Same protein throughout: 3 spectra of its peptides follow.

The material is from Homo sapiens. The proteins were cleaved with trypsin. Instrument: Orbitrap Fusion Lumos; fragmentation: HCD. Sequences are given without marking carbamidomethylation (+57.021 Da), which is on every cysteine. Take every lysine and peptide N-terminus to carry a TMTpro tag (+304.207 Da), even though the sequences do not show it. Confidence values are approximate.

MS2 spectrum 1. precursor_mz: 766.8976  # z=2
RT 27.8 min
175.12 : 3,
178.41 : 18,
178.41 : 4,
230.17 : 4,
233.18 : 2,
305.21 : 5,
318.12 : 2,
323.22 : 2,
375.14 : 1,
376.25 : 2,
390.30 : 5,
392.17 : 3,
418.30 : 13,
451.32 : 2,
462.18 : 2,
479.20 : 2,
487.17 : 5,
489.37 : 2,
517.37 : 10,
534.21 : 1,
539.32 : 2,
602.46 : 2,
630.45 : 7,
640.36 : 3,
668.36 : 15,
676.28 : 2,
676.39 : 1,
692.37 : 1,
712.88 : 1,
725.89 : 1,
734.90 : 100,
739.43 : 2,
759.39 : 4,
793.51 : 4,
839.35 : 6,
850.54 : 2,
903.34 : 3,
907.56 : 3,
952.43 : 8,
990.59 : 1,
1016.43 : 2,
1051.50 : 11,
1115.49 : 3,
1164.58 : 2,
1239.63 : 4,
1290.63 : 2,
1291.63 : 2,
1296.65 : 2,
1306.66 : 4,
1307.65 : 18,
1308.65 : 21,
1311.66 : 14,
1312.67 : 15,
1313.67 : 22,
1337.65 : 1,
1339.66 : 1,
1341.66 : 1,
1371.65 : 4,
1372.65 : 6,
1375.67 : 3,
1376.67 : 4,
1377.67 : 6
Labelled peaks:
y1 175.12
intact tag 305.21
y2-NH3 318.12
y3-NH3 375.14
a1 390.30
y3 392.17
b1 418.30
y4-NH3 462.18
y4 479.20
a2 489.37
b2 517.37
a3 602.46
b3 630.45
y7-CH4SO 676.28
prec-CH4SO(2+) 734.90
b4 793.51
y8-CH4SO 839.35
b5 850.54
y8 903.34
b6 907.56
y9-CH4SO 952.43
b7-CH4SO 990.59
y9 1016.43
y10-CH4SO 1051.50
y10 1115.49
Peptide: LVIYGGM[+15.9949]SGCR (confidence 99%)

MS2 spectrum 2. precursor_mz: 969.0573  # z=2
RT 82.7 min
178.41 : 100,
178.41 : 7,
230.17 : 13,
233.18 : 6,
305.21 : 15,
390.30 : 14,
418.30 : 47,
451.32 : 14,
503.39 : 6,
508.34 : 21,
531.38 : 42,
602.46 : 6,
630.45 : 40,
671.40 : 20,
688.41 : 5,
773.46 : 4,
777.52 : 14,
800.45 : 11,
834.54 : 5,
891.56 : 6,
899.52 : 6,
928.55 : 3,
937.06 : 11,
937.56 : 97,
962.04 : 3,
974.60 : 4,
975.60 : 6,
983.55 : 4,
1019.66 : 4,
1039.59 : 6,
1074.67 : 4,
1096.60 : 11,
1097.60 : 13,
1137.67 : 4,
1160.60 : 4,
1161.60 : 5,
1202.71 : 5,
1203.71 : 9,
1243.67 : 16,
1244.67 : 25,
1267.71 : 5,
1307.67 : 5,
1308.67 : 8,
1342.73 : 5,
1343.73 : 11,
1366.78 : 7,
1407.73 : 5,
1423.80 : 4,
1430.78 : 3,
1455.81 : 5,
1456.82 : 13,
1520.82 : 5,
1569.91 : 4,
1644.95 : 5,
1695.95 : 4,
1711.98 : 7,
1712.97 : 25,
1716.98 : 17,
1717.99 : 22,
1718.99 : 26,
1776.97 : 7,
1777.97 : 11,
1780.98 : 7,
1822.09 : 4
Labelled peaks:
intact tag 305.21
a1 390.30
b1 418.30
y1 451.32
a2 503.39
y2 508.34
b2 531.38
a3 602.46
b3 630.45
y3 671.40
b4 777.52
y4 800.45
b5 834.54
b6 891.56
y5 899.52
prec-CH4SO(2+) 937.06
b7-CH4SO 974.60
y8-CH4SO 1096.60
y8-CH4SO 13C 1097.60
b8 1137.67
y8 1160.60
b9-CH4SO 1202.71
y9-CH4SO 1243.67
y9 1307.67
y9 13C 1308.67
y10-CH4SO 1342.73
y11-CH4SO 1455.81
Peptide: LLVFGGM[+15.9949]VEYGK (confidence 99%)

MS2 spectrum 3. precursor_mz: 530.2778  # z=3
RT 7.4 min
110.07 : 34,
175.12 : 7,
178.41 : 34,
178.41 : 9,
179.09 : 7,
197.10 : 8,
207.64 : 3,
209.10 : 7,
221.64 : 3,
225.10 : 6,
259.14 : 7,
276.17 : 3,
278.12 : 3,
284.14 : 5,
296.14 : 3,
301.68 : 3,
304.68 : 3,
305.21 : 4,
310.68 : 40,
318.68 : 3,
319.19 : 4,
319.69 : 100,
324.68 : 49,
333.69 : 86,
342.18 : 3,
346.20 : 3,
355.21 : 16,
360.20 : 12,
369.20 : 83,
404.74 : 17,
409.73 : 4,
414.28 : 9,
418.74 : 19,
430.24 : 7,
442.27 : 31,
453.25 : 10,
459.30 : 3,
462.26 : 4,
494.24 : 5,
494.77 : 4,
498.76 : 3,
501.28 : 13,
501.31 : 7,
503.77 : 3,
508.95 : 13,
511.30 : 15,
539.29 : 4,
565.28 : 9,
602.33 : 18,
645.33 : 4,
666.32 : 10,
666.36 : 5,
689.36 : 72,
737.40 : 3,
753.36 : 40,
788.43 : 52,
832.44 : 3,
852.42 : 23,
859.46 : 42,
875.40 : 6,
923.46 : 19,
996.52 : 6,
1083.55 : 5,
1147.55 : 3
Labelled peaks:
H immonium 110.07
y1 175.12
int. SH-CO 197.10
int. HA 209.10
b1(2+) 221.64
int. SH 225.10
y2-NH3 259.14
y2 276.17
int. SHA-H2O 278.12
int. SHA 296.14
intact tag 305.21
b3-H2O(2+) 324.68
b3(2+) 333.69
b4-H2O(2+) 360.20
b4(2+) 369.20
b5-H2O(2+) 409.73
a1 414.28
b5(2+) 418.74
y4-CH4SO 430.24
b1 442.27
b6-H2O(2+) 453.25
b6(2+) 462.26
y4 494.24
y5-CH4SO 501.28
a2 501.31
b7-H2O(2+) 503.77
prec-CH4SO(3+) 508.95
b2-H2O 511.30
b8-H2O(2+) 539.29
y5 565.28
y6-CH4SO 602.33
y6 666.32
b3 666.36
y7-CH4SO 689.36
b4 737.40
y7 753.36
y8-CH4SO 788.43
y8 852.42
y9-CH4SO 859.46
y9 923.46
y10-CH4SO 996.52
y11-CH4SO 1083.55
y11 1147.55
Peptide: HSHAVSTAAM[+15.9949]TR (confidence 99%)

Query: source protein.
Host cell factor 1 (HCFC1, P51610).